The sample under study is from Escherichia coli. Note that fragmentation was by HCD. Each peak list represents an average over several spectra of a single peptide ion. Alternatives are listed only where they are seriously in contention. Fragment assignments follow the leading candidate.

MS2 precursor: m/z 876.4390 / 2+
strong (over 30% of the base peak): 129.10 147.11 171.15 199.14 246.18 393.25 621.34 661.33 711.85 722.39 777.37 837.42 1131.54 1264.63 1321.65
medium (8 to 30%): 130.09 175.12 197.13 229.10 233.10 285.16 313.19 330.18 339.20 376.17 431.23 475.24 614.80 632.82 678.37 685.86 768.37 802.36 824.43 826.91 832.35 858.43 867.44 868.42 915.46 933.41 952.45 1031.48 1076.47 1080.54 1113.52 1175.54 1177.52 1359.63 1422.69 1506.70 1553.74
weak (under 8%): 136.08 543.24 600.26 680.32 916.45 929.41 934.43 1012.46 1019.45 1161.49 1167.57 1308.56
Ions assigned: 129.10 is y1-18, 130.09 is y1-17, 147.11 is y1, 171.15 is a2, 199.14 is b2, 229.10 is internal PM, 233.10 is internal MT, 246.18 is y2, 313.19 is internal PSK, 330.18 is b3, 376.17 is internal PMF, 393.25 is y3, 431.23 is b4, 475.24 is internal PMFV, 543.24 is internal PSKDN[+0.9840], 614.80 is b12(2+), 621.34 is y5, 632.82 is y11(2+), 661.33 is y12(2+), 680.32 is b13(2+), 711.85 is y13(2+), 722.39 is y6, 768.37 is y14-18(2+), 777.37 is y14(2+), 826.91 is y15(2+), 837.42 is y7, 867.44 is p-18(2+), 915.46 is b9, 916.45 is b9 13C, 934.43 is y8-18, 952.45 is y8, 1080.54 is y9, 1113.52 is b11-18, 1131.54 is b11, 1167.57 is y10, 1264.63 is y11, 1321.65 is y12, 1359.63 is b13, 1422.69 is y13, 1506.70 is b14, 1553.74 is y14
Call: VVMTGPSKDN[+0.9840]TPMFVK [almost certain, 99%]
Molecular formula: C77H126N18O24S2
Calculated mass: 1750.8634 Da
Matched intensity: 83%
Backbone bonds with an ion: 15 of 15
Taxon: Escherichia coli
Order not shown by the fragments: none